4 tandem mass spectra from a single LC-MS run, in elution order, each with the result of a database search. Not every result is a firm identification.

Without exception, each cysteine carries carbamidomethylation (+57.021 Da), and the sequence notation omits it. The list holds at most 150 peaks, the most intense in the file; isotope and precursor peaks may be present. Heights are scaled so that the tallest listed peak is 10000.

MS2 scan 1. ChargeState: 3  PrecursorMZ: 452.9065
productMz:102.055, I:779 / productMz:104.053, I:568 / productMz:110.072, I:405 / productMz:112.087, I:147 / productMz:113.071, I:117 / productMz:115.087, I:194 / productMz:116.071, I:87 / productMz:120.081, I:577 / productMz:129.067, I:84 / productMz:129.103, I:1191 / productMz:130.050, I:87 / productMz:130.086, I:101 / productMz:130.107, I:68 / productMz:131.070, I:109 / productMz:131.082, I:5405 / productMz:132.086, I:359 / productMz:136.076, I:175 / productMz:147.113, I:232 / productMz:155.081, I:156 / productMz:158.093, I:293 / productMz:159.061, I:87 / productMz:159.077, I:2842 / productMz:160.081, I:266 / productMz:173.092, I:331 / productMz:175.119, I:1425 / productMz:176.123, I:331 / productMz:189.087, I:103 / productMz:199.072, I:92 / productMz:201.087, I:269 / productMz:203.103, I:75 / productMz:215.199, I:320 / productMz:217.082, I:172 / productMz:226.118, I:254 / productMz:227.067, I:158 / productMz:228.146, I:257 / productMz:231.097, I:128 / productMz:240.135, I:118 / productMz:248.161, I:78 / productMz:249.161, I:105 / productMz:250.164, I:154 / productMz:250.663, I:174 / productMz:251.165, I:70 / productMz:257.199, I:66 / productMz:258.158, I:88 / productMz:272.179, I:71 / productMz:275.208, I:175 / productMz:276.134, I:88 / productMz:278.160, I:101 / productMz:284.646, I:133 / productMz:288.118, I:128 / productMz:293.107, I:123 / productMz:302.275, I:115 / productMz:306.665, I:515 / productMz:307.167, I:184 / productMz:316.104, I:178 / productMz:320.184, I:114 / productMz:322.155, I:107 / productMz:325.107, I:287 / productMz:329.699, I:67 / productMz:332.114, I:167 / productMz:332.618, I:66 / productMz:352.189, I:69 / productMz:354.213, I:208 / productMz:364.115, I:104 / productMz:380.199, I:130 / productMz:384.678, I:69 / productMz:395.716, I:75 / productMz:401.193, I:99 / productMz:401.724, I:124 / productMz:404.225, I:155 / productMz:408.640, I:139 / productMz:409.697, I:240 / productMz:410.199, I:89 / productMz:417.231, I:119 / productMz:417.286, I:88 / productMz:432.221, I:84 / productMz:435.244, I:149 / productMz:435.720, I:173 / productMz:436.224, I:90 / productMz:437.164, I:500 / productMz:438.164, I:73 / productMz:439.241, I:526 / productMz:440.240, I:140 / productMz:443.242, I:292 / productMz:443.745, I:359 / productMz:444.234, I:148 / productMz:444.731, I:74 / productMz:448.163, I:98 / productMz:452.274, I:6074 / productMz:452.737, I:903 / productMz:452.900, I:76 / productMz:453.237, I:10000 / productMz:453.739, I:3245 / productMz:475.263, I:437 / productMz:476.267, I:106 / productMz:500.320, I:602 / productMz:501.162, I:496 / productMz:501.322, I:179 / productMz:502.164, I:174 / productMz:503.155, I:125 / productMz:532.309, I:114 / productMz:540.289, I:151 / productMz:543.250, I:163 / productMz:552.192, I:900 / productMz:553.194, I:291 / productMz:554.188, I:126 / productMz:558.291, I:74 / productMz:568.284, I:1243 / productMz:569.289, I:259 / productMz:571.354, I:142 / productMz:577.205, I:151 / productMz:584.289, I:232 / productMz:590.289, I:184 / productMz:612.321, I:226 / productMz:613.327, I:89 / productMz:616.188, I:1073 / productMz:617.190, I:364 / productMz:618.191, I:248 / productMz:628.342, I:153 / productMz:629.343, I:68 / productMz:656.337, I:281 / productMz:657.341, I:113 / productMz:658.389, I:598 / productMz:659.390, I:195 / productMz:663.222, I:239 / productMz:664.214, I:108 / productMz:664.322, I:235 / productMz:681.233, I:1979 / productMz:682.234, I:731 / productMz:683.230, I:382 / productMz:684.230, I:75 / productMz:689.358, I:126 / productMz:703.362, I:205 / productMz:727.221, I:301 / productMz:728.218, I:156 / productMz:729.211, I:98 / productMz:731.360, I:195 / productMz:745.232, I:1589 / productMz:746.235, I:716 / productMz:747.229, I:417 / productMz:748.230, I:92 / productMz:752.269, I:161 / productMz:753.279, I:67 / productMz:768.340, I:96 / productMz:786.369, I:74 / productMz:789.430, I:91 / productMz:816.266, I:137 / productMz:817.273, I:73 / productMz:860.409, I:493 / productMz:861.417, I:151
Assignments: 147.113 y1, 275.208 y2, 500.320 y4, 250.663 y4(2+), 571.354 y5, 658.389 y6, 329.699 y6(2+), 789.430 y7, 228.146 b2, 439.241 b4, 568.284 b5, 284.646 b5(2+), 129.103 y1-H2O, 130.086 y1-NH3, 257.199 y2-H2O, 276.134 b5-NH3(2+), 768.340 b7-H2O, 384.678 b7-H2O(2+), 540.289 a5, 102.055 imm(E), 104.053 imm(M), 112.087 imm(R-NH3), 130.107 y1-H2O isotope, 251.165 y4(2+) isotope, 501.322 y4 isotope, 569.289 b5 isotope, 659.390 y6 isotope
Rank 1: RAPNEMSAPQKK - 90%
Mods: none
Chemical formula: C56H97N19O18S
Theoretical neutral mass: 1355.6980 Da

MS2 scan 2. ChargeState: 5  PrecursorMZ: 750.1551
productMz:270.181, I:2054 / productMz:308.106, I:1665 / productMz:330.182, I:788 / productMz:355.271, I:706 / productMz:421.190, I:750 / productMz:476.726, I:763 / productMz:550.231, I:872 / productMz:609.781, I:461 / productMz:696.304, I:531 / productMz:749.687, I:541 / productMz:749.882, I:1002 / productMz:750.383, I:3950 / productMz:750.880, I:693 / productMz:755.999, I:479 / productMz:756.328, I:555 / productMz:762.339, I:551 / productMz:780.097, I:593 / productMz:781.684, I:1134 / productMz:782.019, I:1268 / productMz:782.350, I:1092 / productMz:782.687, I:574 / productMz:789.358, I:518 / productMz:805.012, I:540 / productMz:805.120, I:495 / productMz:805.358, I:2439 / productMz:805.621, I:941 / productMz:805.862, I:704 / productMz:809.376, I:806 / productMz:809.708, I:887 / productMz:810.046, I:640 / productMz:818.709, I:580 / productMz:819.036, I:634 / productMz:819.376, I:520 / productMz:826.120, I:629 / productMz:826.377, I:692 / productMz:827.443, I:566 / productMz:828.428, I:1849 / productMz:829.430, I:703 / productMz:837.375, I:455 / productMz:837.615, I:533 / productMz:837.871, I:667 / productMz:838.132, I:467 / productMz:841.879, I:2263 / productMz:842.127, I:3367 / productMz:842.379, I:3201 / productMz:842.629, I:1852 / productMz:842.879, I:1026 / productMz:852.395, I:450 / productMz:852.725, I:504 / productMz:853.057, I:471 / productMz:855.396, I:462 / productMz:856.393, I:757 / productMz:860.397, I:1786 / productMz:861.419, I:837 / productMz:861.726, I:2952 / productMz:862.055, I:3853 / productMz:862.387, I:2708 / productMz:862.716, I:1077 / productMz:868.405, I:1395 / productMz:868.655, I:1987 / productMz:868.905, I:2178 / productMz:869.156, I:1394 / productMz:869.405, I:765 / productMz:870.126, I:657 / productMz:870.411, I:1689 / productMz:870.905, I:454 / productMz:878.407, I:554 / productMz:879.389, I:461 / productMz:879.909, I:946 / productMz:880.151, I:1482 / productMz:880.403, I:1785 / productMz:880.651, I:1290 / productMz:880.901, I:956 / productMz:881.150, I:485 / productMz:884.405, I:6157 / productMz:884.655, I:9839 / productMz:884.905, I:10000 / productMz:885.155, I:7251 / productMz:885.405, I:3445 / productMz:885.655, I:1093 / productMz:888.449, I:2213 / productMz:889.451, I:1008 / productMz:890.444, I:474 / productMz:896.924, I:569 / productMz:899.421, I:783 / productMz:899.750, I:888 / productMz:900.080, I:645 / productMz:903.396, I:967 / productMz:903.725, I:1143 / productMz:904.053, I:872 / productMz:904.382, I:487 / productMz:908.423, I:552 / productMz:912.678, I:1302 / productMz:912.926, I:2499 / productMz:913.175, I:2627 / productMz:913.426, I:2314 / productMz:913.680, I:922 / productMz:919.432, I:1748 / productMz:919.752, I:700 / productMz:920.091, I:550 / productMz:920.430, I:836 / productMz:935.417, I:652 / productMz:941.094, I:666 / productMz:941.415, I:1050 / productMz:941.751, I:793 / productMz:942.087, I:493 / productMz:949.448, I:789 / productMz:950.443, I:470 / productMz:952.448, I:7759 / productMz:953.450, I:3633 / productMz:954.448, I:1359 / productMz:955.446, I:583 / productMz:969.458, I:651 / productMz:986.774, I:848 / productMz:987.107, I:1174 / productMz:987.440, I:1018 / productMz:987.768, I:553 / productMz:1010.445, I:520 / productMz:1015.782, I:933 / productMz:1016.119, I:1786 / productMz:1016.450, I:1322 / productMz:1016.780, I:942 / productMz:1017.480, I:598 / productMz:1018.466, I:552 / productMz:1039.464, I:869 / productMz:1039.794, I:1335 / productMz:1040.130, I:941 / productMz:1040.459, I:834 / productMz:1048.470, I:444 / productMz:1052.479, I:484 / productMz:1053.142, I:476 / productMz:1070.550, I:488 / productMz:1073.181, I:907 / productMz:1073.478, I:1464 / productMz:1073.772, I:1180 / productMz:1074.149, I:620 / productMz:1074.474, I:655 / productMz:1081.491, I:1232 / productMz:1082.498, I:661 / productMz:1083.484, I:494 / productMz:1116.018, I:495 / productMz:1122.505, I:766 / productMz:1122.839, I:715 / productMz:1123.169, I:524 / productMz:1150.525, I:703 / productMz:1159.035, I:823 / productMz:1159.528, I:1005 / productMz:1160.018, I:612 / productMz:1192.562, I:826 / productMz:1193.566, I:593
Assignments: 855.396 y7, 952.448 y8, 476.726 y8(2+), 1081.491 y9, 609.781 y10(2+), 781.684 y20(3+), 903.396 y23(3+), 941.094 y24(3+), 986.774 y25(3+), 1015.782 y26(3+), 1039.464 y27(3+), 270.181 b3, 888.449 y8-CH4SO, 935.417 y8-NH3, 782.019 y20(3+) isotope, 782.350 y20(3+) 2nd isotope, 782.687 y20(3+) 3rd isotope, 889.451 y8-CH4SO isotope, 903.725 y23(3+) isotope, 904.053 y23(3+) 2nd isotope, 904.382 y23(3+) 3rd isotope, 953.450 y8 isotope, 954.448 y8 2nd isotope, 955.446 y8 3rd isotope, 987.107 y25(3+) isotope, 987.440 y25(3+) 2nd isotope, 987.768 y25(3+) 3rd isotope, 1016.119 y26(3+) isotope, 1016.450 y26(3+) 2nd isotope, 1016.780 y26(3+) 3rd isotope, 1039.794 y27(3+) isotope, 1040.130 y27(3+) 2nd isotope, 1040.459 y27(3+) 3rd isotope, 1082.498 y9 isotope
Rank 1: VLGLFTASHLSYDHDRLSEGENSHEPSIM(+15.99)EMTK - 55% / VLGLFTASHLSYDHDRLSEGENSHEPSIMEM(+15.99)TK - 35%

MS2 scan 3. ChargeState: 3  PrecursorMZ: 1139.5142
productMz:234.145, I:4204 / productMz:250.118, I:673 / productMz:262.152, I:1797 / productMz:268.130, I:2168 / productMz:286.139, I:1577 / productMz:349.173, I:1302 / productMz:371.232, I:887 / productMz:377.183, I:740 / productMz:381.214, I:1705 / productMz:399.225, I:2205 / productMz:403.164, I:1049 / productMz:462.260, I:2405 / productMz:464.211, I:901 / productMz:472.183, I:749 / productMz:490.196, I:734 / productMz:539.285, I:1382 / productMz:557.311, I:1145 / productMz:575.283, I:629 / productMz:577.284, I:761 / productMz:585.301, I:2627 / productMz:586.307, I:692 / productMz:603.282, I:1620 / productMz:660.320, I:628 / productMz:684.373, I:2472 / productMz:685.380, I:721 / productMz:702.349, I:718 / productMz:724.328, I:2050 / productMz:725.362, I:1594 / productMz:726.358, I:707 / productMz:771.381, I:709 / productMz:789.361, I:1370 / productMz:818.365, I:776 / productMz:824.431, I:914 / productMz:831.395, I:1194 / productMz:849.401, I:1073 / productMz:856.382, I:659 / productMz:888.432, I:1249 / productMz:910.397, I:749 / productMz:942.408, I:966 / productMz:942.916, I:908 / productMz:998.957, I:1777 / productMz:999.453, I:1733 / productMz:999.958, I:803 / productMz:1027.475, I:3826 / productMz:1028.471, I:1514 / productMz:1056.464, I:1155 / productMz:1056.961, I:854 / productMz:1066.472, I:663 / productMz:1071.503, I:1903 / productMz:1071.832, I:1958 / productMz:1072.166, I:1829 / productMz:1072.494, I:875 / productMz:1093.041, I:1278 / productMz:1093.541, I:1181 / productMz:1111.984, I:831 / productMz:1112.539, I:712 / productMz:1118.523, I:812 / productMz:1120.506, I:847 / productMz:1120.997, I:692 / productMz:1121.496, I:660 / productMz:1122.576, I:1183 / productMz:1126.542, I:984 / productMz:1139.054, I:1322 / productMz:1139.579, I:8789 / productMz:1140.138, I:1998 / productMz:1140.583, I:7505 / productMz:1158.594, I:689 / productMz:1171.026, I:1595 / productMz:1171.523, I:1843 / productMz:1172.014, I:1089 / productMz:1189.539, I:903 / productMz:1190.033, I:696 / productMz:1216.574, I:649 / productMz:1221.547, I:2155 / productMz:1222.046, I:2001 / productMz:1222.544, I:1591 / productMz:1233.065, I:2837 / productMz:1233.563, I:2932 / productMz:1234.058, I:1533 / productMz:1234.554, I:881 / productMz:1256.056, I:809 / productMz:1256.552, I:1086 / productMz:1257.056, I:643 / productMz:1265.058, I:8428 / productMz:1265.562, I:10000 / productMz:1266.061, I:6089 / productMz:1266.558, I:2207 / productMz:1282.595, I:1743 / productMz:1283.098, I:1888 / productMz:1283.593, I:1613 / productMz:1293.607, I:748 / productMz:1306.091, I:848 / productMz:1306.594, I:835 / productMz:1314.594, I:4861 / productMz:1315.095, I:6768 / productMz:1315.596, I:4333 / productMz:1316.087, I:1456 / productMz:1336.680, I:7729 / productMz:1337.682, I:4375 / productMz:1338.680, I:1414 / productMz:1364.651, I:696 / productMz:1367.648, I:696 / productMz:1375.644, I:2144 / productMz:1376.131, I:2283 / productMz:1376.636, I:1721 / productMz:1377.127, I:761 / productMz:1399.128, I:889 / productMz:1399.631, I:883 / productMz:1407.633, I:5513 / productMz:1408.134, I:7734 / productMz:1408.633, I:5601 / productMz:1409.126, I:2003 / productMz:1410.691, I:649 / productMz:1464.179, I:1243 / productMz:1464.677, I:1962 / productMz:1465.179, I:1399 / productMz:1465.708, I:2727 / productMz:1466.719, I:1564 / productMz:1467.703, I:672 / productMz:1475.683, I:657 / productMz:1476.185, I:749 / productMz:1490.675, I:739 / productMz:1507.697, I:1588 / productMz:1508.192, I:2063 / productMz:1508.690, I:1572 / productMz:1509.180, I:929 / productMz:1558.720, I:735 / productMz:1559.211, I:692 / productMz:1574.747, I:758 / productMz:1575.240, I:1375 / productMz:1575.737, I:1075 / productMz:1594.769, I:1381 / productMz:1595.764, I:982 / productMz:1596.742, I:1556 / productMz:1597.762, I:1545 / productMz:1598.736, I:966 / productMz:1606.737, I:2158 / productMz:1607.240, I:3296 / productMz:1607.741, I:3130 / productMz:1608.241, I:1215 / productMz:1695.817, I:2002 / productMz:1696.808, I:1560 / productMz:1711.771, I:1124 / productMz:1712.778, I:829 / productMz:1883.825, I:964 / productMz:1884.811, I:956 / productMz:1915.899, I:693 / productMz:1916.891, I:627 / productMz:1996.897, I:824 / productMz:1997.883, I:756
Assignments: 234.145 y2, 349.173 y3, 462.260 y4, 577.284 y5, 724.328 y6, 910.397 y8, 1066.472 y9, 1293.607 y11, 1364.651 y12, 1465.708 y13, 1596.742 y14, 1711.771 y15, 856.382 y15(2+), 1883.825 y17, 942.408 y17(2+), 1996.897 y18, 998.957 y18(2+), 1056.464 y19(2+), 1120.506 y20(2+), 1171.026 y21(2+), 1221.547 y22(2+), 1265.058 y23(2+), 1314.594 y24(2+), 1407.633 y25(2+), 1464.179 y26(2+), 1507.697 y27(2+), 1606.737 y29(2+), 1071.503 y29(3+), 403.164 b4, 490.196 b5, 603.282 b6, 789.361 b7, 888.432 b8, 660.320 y6-CH4SO, 1111.984 y20-NH3(2+), 1189.539 y22-CH4SO(2+), 1233.065 y23-CH4SO(2+), 1256.056 y23-H2O(2+), 1282.595 y24-CH4SO(2+), 1375.644 y25-CH4SO(2+), 1574.747 y29-CH4SO(2+), 472.183 b5-H2O, 539.285 b6-CH4SO, 725.362 b7-CH4SO, 824.431 b8-CH4SO, 575.283 a6, 268.130 int(PTS-H2O), 286.139 int(PTS), 399.225 int(PTSL), 585.301 int(PTSLW), 684.373 int(PTSLWV), 586.307 int(PTSLW) isotope, 685.380 int(PTSLWV) isotope, 942.916 y17(2+) isotope, 999.453 y18(2+) isotope, 999.958 y18(2+) 2nd isotope, 1056.961 y19(2+) isotope, 1071.832 y29(3+) isotope, 1072.166 y29(3+) 2nd isotope, 1072.494 y29(3+) 3rd isotope, 1171.523 y21(2+) isotope, 1172.014 y21(2+) 2nd isotope, 1190.033 y22-CH4SO(2+) isotope, 1222.046 y22(2+) isotope, 1222.544 y22(2+) 2nd isotope, 1233.563 y23-CH4SO(2+) isotope, 1234.058 y23-CH4SO(2+) 2nd isotope, 1234.554 y23-CH4SO(2+) 3rd isotope, 1256.552 y23-H2O(2+) isotope, 1257.056 y23-H2O(2+) 2nd isotope, 1265.562 y23(2+) isotope, 1266.061 y23(2+) 2nd isotope, 1266.558 y23(2+) 3rd isotope, 1283.098 y24-CH4SO(2+) isotope, 1283.593 y24-CH4SO(2+) 2nd isotope, 1315.095 y24(2+) isotope, 1315.596 y24(2+) 2nd isotope, 1316.087 y24(2+) 3rd isotope, 1408.134 y25(2+) isotope, 1408.633 y25(2+) 2nd isotope, 1409.126 y25(2+) 3rd isotope, 1464.677 y26(2+) isotope, 1465.179 y26(2+) 2nd isotope, 1466.719 y13 isotope, 1508.192 y27(2+) isotope, 1508.690 y27(2+) 2nd isotope, 1509.180 y27(2+) 3rd isotope, 1575.240 y29-CH4SO(2+) isotope, 1575.737 y29-CH4SO(2+) 2nd isotope, 1607.240 y29(2+) isotope, 1607.741 y29(2+) 2nd isotope, 1608.241 y29(2+) 3rd isotope, 1712.778 y15 isotope
Rank 1: GM(+15.99)PTSLWVSTTQDLGDDMTANLRADM(+15.99)DIDSK - 99%
Mods: oxidation on M2 and oxidation on M26
Chemical formula: C140H226N38O55S3
Theoretical neutral mass: 3415.5218 Da

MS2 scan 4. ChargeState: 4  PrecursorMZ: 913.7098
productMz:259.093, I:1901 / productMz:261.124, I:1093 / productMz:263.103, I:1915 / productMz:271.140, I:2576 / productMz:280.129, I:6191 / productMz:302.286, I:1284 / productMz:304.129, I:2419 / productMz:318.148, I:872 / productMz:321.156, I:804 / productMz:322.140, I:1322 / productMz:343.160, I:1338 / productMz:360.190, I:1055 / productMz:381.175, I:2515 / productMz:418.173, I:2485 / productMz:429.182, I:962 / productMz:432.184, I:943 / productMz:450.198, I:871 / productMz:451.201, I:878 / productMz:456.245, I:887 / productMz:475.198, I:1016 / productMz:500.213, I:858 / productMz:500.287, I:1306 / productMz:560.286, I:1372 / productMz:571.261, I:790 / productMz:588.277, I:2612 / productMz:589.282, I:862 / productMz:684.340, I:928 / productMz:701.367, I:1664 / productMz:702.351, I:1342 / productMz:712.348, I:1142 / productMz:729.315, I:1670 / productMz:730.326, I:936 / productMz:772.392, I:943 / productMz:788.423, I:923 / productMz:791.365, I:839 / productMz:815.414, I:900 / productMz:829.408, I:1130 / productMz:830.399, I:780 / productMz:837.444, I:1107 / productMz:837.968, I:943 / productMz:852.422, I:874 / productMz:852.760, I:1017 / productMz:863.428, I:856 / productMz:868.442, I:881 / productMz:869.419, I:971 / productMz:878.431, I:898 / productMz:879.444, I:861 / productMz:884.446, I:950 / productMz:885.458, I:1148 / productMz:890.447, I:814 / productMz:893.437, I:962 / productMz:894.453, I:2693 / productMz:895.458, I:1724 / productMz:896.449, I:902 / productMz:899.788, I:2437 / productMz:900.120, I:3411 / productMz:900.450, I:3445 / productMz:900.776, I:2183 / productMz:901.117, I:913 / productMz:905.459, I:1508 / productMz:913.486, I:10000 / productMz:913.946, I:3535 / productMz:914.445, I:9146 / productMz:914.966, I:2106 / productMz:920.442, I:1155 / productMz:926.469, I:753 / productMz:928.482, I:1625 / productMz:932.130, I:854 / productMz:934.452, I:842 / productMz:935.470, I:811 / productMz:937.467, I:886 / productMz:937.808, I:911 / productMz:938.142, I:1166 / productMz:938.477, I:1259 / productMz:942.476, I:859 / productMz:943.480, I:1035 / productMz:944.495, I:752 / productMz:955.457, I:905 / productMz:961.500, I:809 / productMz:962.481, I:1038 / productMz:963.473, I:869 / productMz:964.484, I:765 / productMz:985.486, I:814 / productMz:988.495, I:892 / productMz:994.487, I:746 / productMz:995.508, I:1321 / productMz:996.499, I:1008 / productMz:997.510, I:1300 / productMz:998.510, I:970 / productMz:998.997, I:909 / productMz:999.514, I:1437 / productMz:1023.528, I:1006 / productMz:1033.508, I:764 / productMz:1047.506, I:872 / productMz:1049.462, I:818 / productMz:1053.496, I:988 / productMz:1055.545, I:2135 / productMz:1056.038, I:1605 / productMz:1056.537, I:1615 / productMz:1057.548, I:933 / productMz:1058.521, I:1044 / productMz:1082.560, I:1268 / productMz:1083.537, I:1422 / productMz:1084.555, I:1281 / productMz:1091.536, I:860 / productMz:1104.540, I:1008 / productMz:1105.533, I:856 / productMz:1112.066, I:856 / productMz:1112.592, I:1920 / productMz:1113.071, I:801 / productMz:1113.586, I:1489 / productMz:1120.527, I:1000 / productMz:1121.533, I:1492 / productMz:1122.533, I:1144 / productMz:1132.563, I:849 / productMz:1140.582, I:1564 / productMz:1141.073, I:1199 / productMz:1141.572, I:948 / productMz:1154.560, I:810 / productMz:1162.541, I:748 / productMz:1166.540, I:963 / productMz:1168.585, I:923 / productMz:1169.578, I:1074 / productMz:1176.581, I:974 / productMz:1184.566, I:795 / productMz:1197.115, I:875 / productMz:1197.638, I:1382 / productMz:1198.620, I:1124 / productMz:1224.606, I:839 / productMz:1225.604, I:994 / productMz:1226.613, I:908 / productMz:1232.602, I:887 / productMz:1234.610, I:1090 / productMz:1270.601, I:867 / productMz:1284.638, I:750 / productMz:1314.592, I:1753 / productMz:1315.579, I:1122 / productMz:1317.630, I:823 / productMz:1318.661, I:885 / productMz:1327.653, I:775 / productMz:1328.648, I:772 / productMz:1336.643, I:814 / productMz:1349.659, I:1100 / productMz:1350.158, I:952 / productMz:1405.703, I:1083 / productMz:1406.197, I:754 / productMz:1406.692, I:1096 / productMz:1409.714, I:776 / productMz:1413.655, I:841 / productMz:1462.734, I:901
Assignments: 280.129 y2, 381.175 y3, 729.315 y7, 1184.566 y11, 271.140 b3, 418.173 b4, 475.198 b5, 588.277 b6, 701.367 b7, 772.392 b8, 934.452 b17(2+), 1234.610 b22(2+), 899.788 b24(3+), 1405.703 b25(2+), 937.467 b25(3+), 263.103 y2-NH3, 1053.496 y10-NH3, 1166.540 y11-H2O, 884.446 y16-NH3(2+), 571.261 b6-NH3, 684.340 b7-NH3, 1462.734 b14-CH4SO, 868.442 b16-H2O(2+), 1169.578 b21-NH3(2+), 1225.604 b22-H2O(2+), 560.286 a6, 304.129 int(GYT-H2O), 318.148 int(M(+15.99)GI), 322.140 int(GYT), 343.160 int(IND), 360.190 int(PYV), 456.245 int(INDL), 589.282 b6 isotope, 900.120 b24(3+) isotope, 900.450 b24(3+) 2nd isotope, 937.808 b25(3+) isotope, 938.142 b25(3+) 2nd isotope, 938.477 b25(3+) 3rd isotope, 1406.197 b25(2+) isotope, 1406.692 b25(2+) 2nd isotope
Rank 1: AAQM(+15.99)GILALM(+15.99)VHEELNNKPYVINDLLGAGYTFN - 90%
Mods: oxidation on M4 and oxidation on M10
Chemical formula: C163H255N41O50S2
Theoretical neutral mass: 3650.8113 Da

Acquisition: Sample origin: Ectocarpus siliculosus. Sample details: strain: Ec32; material: histones from isolated nuclei; extract: acid-extracted histones, SDS-PAGE gel band, protease digest. Protease used: trypsin. Data were collected with HCD fragmentation on Q Exactive HF-X.